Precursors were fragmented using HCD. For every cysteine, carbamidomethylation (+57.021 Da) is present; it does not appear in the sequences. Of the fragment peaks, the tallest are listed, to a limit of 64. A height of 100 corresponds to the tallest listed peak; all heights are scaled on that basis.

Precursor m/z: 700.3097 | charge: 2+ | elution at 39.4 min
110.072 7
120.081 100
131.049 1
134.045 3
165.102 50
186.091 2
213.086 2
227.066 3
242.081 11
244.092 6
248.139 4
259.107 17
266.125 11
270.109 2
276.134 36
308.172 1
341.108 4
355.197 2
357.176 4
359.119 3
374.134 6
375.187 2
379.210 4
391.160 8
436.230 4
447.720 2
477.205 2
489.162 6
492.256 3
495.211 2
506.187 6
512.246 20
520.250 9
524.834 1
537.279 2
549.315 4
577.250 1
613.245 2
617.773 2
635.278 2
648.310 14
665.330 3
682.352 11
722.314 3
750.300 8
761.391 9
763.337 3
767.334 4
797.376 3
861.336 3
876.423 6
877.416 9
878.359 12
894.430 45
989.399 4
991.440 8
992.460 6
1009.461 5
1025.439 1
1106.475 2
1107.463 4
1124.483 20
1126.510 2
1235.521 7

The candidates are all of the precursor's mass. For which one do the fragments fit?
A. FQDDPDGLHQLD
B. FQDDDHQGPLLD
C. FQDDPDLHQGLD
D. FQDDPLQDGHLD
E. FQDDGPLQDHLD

It's A: FQDDPDGLHQLD. In terms of matched b and y ions, the counts are 14 for A, 9 for B, 11 for C, 10 for D and 9 for E.

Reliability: confident, 99%
Identified fragments: 120.081: imm. F | 894.430: y8 | 276.134: b2 | 512.246: y4 | 1124.483: y10 | 259.107: b2-NH3 | 648.310: internal PDGLHQ | 682.352: y6 | 266.125: internal HQ | 520.250: internal PDGLH | 391.160: b3 | 991.440: y9-H2O | 1235.521: y11-NH3 | 110.072: imm. H | 374.134: b3-NH3 | 489.162: b4-NH3 | 506.187: b4 | 244.092: internal QD | 876.423: y8-H2O | 1009.461: y9 | 1107.463: y10-NH3 | 436.230: internal GLHQ | 357.176: y3-H2O | 379.210: internal LHQ | 248.139: a2 | 359.119: internal QDD | 665.330: y6-NH3 | 134.045: y1 | 797.376: y7 | 617.773: y11-H2O++ | 1106.475: y10-H2O | 270.109: internal PDG | 213.086: internal DP | 447.720: y8++ | 375.187: y3 | 308.172: internal GLH | 577.250: b10++ | 1025.439: b9